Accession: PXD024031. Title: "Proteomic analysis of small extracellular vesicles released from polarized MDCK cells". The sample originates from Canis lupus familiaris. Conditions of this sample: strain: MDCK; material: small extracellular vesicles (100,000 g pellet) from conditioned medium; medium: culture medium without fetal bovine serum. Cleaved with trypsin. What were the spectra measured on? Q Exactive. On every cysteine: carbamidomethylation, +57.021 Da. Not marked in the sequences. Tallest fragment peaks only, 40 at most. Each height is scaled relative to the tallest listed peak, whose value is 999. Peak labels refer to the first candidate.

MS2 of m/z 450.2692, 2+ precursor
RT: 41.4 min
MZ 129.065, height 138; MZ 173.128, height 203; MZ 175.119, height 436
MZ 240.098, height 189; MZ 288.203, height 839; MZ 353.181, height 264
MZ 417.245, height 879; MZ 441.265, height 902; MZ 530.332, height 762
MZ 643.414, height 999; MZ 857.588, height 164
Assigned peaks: 643.414 (y5); 441.265 (parent-H2O²⁺); 417.245 (y3); 288.203 (y2); 530.332 (y4); 175.119 (y1); 353.181 (b3-NH3); 240.098 (b2-NH3)
First choice: QQLLELR (99%)
Modified residues: none | Monoisotopic mass: 898.5236 Da | Bonds covered: 5 of 6 | Precursor neutral mass: 898.524 Da